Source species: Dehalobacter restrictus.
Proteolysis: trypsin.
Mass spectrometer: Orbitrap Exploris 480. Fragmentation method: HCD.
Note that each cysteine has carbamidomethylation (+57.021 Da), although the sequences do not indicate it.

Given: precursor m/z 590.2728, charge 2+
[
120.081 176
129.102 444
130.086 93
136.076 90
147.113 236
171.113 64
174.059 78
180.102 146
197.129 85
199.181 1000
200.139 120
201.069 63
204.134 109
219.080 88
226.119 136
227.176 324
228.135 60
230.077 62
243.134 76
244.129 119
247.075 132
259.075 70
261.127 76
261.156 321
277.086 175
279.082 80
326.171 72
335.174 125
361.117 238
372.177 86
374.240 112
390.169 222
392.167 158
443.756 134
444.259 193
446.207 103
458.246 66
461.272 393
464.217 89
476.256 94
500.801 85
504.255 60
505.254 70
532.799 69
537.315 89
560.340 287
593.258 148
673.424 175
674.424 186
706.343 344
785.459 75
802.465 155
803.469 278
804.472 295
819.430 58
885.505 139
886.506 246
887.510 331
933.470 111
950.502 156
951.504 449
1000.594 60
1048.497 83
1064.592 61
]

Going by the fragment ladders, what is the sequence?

The precursor's neutral mass is 1178.531 Da, given m/z 590.2728 and charge 2+.

y fragments, read from the C-terminus, starting with one water and one proton (19.018):
y1 147.113: +128.095 = K
y2 204.134: +57.021 = G
y3 335.174: +131.040 = M
y4 464.217: +129.043 = E
y5 593.258: +129.041 = E
y6 706.343: +113.085 = L/I
y7 819.430: +113.087 = L/I
y8 933.470: +114.040 = N
y9 1048.497: +115.027 = D
Whole peptide (MH+) minus the last y ion: 131.04 = M

The b ions, taken from the N-terminus, build up from a proton (1.007):
b2 247.075: +246.068 = a gap consistent with D + M
b3 361.117: +114.042 = N

The peptide matched here is MDNILEEMGK; its mass is calculated as 1178.531 Da. The mass differences alone cannot distinguish L from I.

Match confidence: very strong, 99%
Ions assigned: y1-H2O at 129.102; y1-NH3 at 130.086; y1 at 147.113; y2 at 204.134; a2 at 219.080; b2 at 247.075; y3 at 335.174; b3 at 361.117; y4-H2O at 446.207; y4 at 464.217; y5 at 593.258; y6 at 706.343; y7 at 819.430; y8 at 933.470; y9 at 1048.497